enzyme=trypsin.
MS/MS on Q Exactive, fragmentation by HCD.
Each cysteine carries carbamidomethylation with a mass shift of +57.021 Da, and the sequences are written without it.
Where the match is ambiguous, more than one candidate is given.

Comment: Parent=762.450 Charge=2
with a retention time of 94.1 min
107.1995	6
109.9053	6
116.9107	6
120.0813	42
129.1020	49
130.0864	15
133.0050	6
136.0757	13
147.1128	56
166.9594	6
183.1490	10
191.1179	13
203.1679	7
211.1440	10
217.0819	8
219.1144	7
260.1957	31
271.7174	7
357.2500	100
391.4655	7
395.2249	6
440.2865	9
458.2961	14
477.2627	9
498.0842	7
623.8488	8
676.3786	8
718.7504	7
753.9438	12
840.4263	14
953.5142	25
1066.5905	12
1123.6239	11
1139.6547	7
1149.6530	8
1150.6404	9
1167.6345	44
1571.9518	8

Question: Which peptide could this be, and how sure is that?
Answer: VNRNNLELLTPLK
Estimated confidence: 0.99
Alternatives: none close

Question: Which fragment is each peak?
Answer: y1-H2O (129.1020), y1-NH3 (130.0864), y1 (147.1128), int. PL-CO (183.1490), int. PL (211.1440), y2 (260.1957), y3 (357.2500), y4-H2O (440.2865), y4 (458.2961), b8²⁺ (477.2627), b11-H2O²⁺ (623.8488), precursor-NH3²⁺ (753.9438), b7 (840.4263), b8 (953.5142), b9 (1066.5905), a10 (1139.6547), b10-H2O (1149.6530), b10-NH3 (1150.6404), b10 (1167.6345)

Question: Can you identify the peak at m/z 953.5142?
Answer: Ion: b8. m/z: 953.5142. Corresponds to the first 8 residues (VNRNNLEL), charge 1+.

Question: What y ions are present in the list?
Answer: y1, y2, y3 and y4.

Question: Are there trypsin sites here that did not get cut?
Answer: Cleavage was missed after R3, for a total of 1.